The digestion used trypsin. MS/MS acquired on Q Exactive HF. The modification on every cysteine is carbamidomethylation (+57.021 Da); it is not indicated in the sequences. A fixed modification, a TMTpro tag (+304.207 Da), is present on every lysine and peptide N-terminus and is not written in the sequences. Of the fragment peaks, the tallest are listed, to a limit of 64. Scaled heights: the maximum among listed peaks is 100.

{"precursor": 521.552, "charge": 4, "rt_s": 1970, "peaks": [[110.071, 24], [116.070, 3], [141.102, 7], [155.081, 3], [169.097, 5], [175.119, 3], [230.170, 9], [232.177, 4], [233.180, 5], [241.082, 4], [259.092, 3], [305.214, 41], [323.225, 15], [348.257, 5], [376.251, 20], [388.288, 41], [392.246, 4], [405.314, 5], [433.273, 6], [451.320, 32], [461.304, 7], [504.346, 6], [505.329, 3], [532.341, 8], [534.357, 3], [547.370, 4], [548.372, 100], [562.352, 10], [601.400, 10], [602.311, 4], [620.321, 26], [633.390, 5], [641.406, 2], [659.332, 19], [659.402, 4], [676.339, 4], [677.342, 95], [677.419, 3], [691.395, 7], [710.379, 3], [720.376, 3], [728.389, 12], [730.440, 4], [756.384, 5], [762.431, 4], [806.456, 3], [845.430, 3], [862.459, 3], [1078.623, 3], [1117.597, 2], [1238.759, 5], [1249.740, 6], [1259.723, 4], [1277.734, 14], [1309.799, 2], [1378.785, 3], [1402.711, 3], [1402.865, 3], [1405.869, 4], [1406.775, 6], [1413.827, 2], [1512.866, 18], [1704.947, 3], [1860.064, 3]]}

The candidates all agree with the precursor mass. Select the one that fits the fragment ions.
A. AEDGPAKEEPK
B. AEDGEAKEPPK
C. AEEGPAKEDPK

A.

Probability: 99%
Assigned peaks:
548.372  y2
677.342  b4
305.214  intact tag
451.320  y1
620.321  b3
376.251  b1
659.332  b4-H2O
1277.734  b7
562.352  int. KE
601.400  int. PAK
141.102  int. PA-CO
691.395  int. KEE
1406.775  b8
1249.740  a7
504.346  int. AK
1238.759  y5
169.097  int. PA
633.390  int. AKE
348.257  a1
756.384  b5-H2O
730.440  int. PAKE
659.402  y3-H2O
1259.723  b7-H2O
602.311  b3-H2O
762.431  int. AKEE
241.082  int. EE-H2O
534.357  int. KE-CO
806.456  y4
259.092  int. EE
1378.785  a8
845.430  b6
677.419  y3
155.081  int. GP
1309.799  y6